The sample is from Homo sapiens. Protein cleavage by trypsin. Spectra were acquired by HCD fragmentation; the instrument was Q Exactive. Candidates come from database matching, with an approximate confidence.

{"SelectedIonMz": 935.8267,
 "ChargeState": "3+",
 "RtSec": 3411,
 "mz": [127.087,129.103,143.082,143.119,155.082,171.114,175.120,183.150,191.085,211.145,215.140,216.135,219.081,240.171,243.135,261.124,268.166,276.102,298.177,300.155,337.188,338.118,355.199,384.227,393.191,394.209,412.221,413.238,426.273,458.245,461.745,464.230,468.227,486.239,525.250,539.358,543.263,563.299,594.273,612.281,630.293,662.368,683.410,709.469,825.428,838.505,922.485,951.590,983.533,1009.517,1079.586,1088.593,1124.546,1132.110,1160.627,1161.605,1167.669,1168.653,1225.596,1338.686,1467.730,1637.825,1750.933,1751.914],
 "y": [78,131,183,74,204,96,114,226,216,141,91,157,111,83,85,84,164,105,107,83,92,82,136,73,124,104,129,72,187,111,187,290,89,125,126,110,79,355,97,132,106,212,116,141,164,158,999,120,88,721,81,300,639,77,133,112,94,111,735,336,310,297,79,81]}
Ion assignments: 175.120 = y1 +R; 393.191 = y3 +SM; 464.230 = y4 +A; 563.299 = y5 +V; 662.368 = y6 +V; 825.428 = y7 +Y; 922.485 = y8 +P; 461.745 = y8^2; 1009.517 = y9 +S; 1124.546 = y10 +D; 1225.596 = y11 +T; 1338.686 = y12 +L; 1467.730 = y13 +E; 1637.825 = y15 +GI; 983.533 = y18^2 +SKI; 1088.593 = y20^2 +PL; 1132.110 = y21^2 +S; 1160.627 = y22^2 +G; 219.081 = b2 +SM; 276.102 = b3 +G; 486.239 = b5 +PL; 543.263 = b6 +G; 630.293 = b7 +S; 1168.653 = b12; 1079.586 = y20-H2O^2; 468.227 = b5-H2O; 525.250 = b6-H2O; 612.281 = b7-H2O; 191.085 = a2; 458.245 = a5; 127.087 = int GP-CO; 143.119 = int LG-CO; 155.082 = int GP; 171.114 = int LG; 183.150 = int PL-CO; 211.145 = int PL; 215.140 = int LT; 216.135 = int SK; 243.135 = int IE; 261.124 = int PY; 268.166 = int GPL; 298.177 = int SPL; 300.155 = int GIE; 355.199 = int PLGS; 413.238 = int IGIE; 426.273 = int PLSK; 539.358 = int PLSKI
Assignment: SMGPLGSPLSKIGIELTDSPYVVASMR
Reliability: 0.99
PTMs: none | Calculated mass: 2804.4452 Da | Backbone bonds with an ion: 19 of 26 | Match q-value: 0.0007 | Protein's organism: Homo sapiens | Observed mass: 2804.458 Da | Termini: one end was not made by the enzyme